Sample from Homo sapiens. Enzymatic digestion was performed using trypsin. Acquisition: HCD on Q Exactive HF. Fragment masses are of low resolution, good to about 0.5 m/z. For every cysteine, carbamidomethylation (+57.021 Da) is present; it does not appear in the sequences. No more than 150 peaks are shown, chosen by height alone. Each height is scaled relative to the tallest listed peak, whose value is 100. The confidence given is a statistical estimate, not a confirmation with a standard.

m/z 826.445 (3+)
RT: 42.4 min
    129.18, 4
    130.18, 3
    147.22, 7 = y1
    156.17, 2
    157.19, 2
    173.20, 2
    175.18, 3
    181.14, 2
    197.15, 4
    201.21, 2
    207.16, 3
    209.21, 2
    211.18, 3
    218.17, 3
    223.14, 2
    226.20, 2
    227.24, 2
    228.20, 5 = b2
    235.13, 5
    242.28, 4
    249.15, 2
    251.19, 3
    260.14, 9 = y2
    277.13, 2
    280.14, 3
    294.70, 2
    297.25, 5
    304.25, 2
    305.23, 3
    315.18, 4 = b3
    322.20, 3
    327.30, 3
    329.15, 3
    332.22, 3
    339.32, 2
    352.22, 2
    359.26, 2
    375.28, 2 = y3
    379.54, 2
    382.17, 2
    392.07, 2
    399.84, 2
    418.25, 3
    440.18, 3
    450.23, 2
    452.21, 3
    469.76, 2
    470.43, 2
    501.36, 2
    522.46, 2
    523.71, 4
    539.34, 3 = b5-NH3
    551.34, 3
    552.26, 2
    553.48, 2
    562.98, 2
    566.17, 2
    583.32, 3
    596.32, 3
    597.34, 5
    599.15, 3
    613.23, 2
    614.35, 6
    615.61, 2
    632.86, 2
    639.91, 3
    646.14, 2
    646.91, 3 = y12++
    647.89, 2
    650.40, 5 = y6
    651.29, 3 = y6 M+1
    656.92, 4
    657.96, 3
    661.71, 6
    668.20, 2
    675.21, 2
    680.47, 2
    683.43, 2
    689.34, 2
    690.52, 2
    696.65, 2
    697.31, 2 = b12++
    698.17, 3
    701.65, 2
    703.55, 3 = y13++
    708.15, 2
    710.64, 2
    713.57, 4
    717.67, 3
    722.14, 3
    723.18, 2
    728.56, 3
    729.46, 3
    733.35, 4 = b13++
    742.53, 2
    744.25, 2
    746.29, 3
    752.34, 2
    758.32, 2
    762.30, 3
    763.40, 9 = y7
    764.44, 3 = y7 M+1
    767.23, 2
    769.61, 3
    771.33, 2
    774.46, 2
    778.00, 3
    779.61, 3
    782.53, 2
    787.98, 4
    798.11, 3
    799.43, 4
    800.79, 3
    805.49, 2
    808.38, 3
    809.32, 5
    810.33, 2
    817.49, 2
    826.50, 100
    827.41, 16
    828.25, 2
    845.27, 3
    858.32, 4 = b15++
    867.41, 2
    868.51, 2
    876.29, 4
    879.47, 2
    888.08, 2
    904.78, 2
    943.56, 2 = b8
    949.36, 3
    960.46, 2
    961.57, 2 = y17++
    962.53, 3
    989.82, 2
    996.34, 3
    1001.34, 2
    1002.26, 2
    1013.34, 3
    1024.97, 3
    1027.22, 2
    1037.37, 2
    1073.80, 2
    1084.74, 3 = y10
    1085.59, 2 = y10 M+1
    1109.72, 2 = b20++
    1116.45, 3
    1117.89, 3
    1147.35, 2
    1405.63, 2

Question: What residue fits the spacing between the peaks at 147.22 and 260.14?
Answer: The observed gap, 112.92, agrees with the residue mass of leucine or isoleucine (L/I), 113.08.

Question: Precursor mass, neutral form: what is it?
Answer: 2476.313 Da, the result of (m/z minus 1.00728) times 3.

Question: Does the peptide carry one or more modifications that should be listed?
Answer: No.

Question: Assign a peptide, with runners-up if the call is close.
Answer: VQSLQLHHELHAAHLLSSTDLK (0.99)

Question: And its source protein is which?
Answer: DENN domain-containing protein 3 (DENND3, A2RUS2), residues 320 to 341.

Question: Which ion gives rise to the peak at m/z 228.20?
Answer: The signal at m/z 228.20 corresponds to b2, namely the first 2 residues (VQ), charge 1+.